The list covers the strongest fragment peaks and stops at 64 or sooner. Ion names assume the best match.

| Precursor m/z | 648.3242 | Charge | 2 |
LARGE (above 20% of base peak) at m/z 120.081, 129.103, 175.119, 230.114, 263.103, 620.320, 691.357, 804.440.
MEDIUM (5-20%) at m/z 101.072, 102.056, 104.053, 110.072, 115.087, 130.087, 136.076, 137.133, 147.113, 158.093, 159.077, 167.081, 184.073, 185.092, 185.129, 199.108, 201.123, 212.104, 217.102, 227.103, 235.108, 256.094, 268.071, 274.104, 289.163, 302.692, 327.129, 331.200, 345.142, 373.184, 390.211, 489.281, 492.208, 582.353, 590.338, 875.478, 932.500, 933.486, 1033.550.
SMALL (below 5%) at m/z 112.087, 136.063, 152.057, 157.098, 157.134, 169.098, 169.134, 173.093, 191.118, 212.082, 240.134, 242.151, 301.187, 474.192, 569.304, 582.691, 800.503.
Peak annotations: {"175.119": "y1", "289.163": "y3", "390.211": "y4", "489.281": "y5", "620.320": "y6", "691.357": "y7", "804.440": "y8", "875.478": "y9", "932.500": "y10", "1033.550": "y11", "263.103": "b2", "492.208": "b5", "158.093": "y1-NH3", "373.184": "y4-NH3", "235.108": "a2", "157.134": "internal AI-CO", "159.077": "internal TG", "185.129": "internal AI", "201.123": "internal VT", "212.104": "internal TGA-H2O", "230.114": "internal TGA", "242.151": "internal GAI", "256.094": "internal DTG-H2O", "274.104": "internal DTG", "345.142": "internal DTGA", "104.053": "immonium M", "112.087": "immonium R-NH3", "120.081": "immonium F"}
Top hit: FDTGAIAMVTGGR
Posterior probability: 0.99
PTMs: none; Theoretical neutral mass: 1294.6340 Da; Precursor error: -0.1 ppm; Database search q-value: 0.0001; From protein: 40S ribosomal protein S4 (NCU02181, Q7SE03); Protein's organism: Neurospora crassa; Observed mass: 1294.634 Da; Residues the ladder does not order: F1-D2

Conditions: Species sampled: Neurospora crassa. Conditions of this sample: strain: FGSC 2489; genotype: wild type; medium: Vogel's salts, pre-grown on 2% sucrose; treatment: D-xylose; dose: 2 mM; time: 2 minute; extract: IMAC phosphopeptide enrichment. Peptides were generated by digestion with trypsin. Measurements were performed with Q Exactive as the instrument.